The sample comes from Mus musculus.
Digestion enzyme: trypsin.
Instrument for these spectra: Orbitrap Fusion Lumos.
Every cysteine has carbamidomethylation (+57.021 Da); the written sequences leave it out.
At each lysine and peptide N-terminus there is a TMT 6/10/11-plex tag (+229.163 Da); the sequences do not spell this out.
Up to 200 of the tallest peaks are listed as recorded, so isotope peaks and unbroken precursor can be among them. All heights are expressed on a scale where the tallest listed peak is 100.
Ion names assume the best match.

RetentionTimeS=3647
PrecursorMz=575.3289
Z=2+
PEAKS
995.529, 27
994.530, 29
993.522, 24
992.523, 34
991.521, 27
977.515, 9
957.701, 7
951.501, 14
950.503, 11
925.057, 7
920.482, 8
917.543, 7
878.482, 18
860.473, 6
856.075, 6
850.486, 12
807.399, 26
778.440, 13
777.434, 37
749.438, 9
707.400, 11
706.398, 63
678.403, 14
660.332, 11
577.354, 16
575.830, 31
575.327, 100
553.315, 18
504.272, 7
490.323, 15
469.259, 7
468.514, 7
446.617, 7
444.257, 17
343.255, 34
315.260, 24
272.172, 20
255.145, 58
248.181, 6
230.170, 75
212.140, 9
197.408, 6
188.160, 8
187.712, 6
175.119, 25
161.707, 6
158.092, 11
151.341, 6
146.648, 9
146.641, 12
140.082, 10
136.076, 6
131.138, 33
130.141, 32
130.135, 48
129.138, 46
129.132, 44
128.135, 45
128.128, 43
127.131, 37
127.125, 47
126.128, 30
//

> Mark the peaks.
- y1 +R, 175.119
- y2 +P, 272.172
- y4 +AT, 444.257
- y6 +SE, 660.332
- y7 +F, 807.399
- b1 +I, 343.255
- b2 +F, 490.323
- b3 +S, 577.354
- b4 +E, 706.398
- b5 +A, 777.434
- b6 +T, 878.482
- y1-NH3, 158.092
- y2-NH3, 255.145
- b6-H2O, 860.473
- a1, 315.260
- a4, 678.403
- a5, 749.438
- a6, 850.486
- precursor^2+, 575.327
- intact tag, 230.170
- tag reporter, 126.128
- tag reporter, 127.125
- tag reporter, 127.131
- tag reporter, 128.128
- tag reporter, 128.135
- tag reporter, 129.132
- tag reporter, 129.138
- tag reporter, 130.135
- tag reporter, 130.141
- tag reporter, 131.138
- precursor^2+ isotope, 575.830
- b4 isotope, 707.400
- b5 isotope, 778.440

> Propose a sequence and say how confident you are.
- IFSEATPR (0.99)

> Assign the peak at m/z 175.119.
The ion y1 gives the peak at m/z 175.119; it corresponds to the last residue (R), charge 1+.